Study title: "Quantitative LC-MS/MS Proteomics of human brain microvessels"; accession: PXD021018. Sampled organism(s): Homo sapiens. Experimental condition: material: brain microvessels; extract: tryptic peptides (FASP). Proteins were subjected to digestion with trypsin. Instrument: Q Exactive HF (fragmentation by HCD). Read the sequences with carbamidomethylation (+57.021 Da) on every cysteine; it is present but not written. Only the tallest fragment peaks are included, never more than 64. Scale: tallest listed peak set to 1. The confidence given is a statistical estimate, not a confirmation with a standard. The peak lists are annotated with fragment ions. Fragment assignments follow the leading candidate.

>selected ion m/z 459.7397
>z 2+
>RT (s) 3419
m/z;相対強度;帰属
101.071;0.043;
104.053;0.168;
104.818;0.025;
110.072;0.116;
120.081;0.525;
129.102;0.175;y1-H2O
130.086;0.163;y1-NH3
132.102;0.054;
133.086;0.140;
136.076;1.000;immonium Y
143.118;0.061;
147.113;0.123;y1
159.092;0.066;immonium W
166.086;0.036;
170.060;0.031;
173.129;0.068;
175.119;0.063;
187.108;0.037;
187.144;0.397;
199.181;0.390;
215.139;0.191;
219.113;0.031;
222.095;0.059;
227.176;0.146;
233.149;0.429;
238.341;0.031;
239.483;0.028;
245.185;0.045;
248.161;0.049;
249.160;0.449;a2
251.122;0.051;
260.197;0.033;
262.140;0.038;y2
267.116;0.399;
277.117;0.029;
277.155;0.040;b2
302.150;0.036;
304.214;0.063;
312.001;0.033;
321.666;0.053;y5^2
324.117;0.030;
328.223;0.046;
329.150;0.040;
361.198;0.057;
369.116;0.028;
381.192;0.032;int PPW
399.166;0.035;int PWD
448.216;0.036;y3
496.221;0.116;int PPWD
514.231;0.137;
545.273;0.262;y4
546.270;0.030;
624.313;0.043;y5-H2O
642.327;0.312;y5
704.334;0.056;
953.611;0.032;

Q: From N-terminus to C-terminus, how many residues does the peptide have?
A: A total of 7 residues.

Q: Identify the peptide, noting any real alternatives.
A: LYPPWDK
Confidence in the match: very high

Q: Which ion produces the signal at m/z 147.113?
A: You are looking at y1 at m/z 147.113, which corresponds to the last residue (K), charge 1+.

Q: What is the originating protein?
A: Prothrombin (F2, P00734), residues 409 to 415; it is shared, with other genes numbering 1.

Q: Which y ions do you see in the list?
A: y1, y2, y3, y4 and y5.